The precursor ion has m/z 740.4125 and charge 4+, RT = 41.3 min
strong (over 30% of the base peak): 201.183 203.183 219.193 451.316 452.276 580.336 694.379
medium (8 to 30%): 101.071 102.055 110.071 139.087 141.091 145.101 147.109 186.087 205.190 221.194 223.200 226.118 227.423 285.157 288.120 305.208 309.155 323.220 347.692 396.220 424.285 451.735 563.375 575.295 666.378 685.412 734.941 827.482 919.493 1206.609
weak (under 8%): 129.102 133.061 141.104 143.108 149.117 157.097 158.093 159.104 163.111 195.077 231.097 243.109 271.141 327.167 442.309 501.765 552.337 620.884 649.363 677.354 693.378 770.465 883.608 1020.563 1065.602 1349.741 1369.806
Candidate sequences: {"(+304.21)-FQNPQTEGVNAVEDEIK(+304.21)K(+304.21)": "99%"}
Mods: an iTRAQ 8-plex tag on the N-terminus, an iTRAQ 8-plex tag on K17 and an iTRAQ 8-plex tag on K18 | Monoisotopic mass: 2957.6226 Da | Error: -0.6 ppm | Cleavages seen: 13 of 17 | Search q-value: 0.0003 | Order not fixed by the main ion series: P4-Q5, T6-G8, E15-I16
What each peak is: {"y1": 451.316, "y2": 883.608, "y2++": 442.309, "y4++": 563.375, "y5++": 620.884, "y6": 1369.806, "y6++": 685.412, "y7++": 734.941, "y8++": 770.465, "y9++": 827.482, "y13++": 1020.563, "b1": 452.276, "b2": 580.336, "b3": 694.379, "b5": 919.493, "b8": 1206.609, "b3-NH3": 677.354, "a1": 424.285, "a2": 552.337, "a3": 666.378, "internal GV-CO": 129.102, "internal GV": 157.097, "internal NA-CO": 158.093, "internal NA": 186.087, "internal PQ": 226.118, "internal TE": 231.097, "internal QN": 243.109, "internal GVN": 271.141, "internal VNA": 285.157, "internal PQT-H2O": 309.155, "internal PQT": 327.167, "imm Q": 101.071, "imm E": 102.055, "tag ion": 305.208}

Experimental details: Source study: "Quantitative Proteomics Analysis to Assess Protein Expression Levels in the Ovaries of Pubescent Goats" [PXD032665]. The sample was prepared from Capra hircus. Conditions of this sample: strain: Anhui white goat; material: ovary; itraq mix: prepubertal and pubertal ovaries. Digested with trypsin. Spectrometer: Q Exactive HF.